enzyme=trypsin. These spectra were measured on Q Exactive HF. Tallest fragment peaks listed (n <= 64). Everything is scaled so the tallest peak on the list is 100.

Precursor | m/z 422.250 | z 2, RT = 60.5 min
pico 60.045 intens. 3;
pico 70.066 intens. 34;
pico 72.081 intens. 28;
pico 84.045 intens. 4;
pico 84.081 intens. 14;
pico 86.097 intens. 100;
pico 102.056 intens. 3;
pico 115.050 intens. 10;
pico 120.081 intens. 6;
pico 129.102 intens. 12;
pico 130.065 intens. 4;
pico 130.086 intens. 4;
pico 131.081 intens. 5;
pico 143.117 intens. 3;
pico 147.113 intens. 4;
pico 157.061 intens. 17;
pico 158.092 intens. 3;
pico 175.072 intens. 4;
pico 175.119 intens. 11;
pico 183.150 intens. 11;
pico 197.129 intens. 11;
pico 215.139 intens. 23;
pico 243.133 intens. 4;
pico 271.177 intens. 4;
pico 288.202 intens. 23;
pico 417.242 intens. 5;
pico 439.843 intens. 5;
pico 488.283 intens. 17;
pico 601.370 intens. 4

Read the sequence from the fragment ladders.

Neutral precursor mass: 842.485 Da, from m/z 422.250 at charge 2+.

y-ion series, C-terminus onward, starting at 19.018 (water plus a proton):
y1 175.119: +156.101 = R
y2 288.202: +113.083 = L/I
y3 417.242: +129.040 = E
y4 488.283: +71.041 = A
y5 601.370: +113.087 = L/I
Step from the final y ion to the whole peptide (MH+): 242.12 = a gap, perhaps E + L/I, or K + N

Sequence with mass gaps: {242.12}LAELR. Leu and Ile weigh the same, so both are written L.

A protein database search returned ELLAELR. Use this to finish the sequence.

EL accounts for the 242.12 gap (calc. 242.127).
Calculated mass 842.486 Da; observed 842.485 Da.

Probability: 0.99
Labelled peaks: 86.097 = Imm-L/I, 215.139 = a2, 288.202 = y2, 488.283 = y4, 175.119 = y1, 417.242 = y3, 271.177 = y2-NH3, 243.133 = b2, 84.045 = Imm-E-H2O, 601.370 = y5, 158.092 = y1-NH3, 102.056 = a1